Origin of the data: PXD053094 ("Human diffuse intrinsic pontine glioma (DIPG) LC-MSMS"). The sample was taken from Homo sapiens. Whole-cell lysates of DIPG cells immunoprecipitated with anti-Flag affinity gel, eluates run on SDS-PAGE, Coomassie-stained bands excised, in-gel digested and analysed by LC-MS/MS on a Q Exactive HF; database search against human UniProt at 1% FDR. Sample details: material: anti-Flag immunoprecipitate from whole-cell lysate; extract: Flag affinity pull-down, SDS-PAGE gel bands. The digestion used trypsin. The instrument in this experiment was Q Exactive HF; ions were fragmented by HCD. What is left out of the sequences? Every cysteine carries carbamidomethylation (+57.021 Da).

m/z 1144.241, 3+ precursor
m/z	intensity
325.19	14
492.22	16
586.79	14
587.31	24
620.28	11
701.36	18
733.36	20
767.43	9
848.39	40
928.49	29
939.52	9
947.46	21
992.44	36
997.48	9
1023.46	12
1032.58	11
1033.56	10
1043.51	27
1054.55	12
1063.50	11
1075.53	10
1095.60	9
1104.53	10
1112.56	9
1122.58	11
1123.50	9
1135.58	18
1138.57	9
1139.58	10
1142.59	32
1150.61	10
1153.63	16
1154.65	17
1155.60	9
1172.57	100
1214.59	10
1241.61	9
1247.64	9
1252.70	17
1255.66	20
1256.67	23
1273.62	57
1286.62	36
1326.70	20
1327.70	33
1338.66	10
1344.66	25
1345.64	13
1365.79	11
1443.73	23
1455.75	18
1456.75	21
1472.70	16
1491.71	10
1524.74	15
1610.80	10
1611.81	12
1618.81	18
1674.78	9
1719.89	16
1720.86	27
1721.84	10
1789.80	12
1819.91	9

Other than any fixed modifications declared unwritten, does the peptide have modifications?
No, nothing to report.

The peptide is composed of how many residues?
Peptide length = 32 residues.

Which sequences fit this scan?
AGGLGINLATADVVILYDSDWNPQVDLQAMDR
Probability correct: 0.99

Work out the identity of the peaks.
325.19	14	internal PQV
492.22	16	y4
586.79	14	y10^2+
587.31	24	unassigned
620.28	11	y5
701.36	18	unassigned
733.36	20	y6
767.43	9	b9
848.39	40	y7
928.49	29	unassigned
939.52	9	b11
947.46	21	y8
992.44	36	unassigned
997.48	9	unassigned
1023.46	12	unassigned
1032.58	11	unassigned
1033.56	10	unassigned
1043.51	27	unassigned
1054.55	12	b12
1063.50	11	unassigned
1075.53	10	y9
1095.60	9	unassigned
1104.53	10	unassigned
1112.56	9	unassigned
1122.58	11	unassigned
1123.50	9	unassigned
1135.58	18	unassigned
1138.57	9	precursor-17^3+
1139.58	10	unassigned
1142.59	32	unassigned
1150.61	10	unassigned
1153.63	16	b13
1154.65	17	unassigned
1155.60	9	unassigned
1172.57	100	y10
1214.59	10	unassigned
1241.61	9	unassigned
1247.64	9	unassigned
1252.70	17	b14
1255.66	20	unassigned
1256.67	23	unassigned
1273.62	57	unassigned
1286.62	36	y11
1326.70	20	unassigned
1327.70	33	unassigned
1338.66	10	unassigned
1344.66	25	unassigned
1345.64	13	unassigned
1365.79	11	b15
1443.73	23	unassigned
1455.75	18	unassigned
1456.75	21	unassigned
1472.70	16	y12
1491.71	10	unassigned
1524.74	15	unassigned
1610.80	10	unassigned
1611.81	12	unassigned
1618.81	18	unassigned
1674.78	9	y14
1719.89	16	unassigned
1720.86	27	unassigned
1721.84	10	unassigned
1789.80	12	y15
1819.91	9	unassigned